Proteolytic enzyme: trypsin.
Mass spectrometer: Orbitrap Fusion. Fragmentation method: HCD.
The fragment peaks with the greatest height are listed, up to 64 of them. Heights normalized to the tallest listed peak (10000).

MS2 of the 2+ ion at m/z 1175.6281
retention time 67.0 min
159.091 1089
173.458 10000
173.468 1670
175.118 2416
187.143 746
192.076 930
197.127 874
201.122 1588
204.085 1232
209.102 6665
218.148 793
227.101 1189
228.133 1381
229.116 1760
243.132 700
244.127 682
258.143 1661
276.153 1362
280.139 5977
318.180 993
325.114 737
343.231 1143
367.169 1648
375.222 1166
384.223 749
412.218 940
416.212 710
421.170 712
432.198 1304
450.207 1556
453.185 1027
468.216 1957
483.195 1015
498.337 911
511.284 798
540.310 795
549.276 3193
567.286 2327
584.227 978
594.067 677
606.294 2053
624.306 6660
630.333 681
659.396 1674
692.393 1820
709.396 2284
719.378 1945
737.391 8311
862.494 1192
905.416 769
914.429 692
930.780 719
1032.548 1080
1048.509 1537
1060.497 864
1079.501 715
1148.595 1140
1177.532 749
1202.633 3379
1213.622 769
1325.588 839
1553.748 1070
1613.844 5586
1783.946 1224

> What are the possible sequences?
AHASTVGIPSNLPENGLGFLVEK - 99%

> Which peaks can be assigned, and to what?
276.153 y(2); 375.222 y(3); 692.393 y(6); 862.494 y(8); 1202.633 y(11); 1613.844 y(15); 1783.946 y(17); 209.102 b(2); 280.139 b(3); 367.169 b(4); 468.216 b(5); 567.286 b(6); 624.306 b(7); 737.391 b(8); 1148.595 b(12); 258.143 y(2)-H2O; 450.207 b(5)-H2O; 549.276 b(6)-H2O; 606.294 b(7)-H2O; 719.378 b(8)-H2O; 709.396 a(8); 201.122 TV internal; 227.101 PE internal; 228.133 NL internal; 229.116 VE internal; 318.180 LGF internal; 412.218 IPSN internal

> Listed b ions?
b2, b3, b4, b5, b6, b7, b8 and b12.

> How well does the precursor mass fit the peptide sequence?
Calculated m/z 1175.6237 implies an error of +3.7 ppm.

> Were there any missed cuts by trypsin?
None present.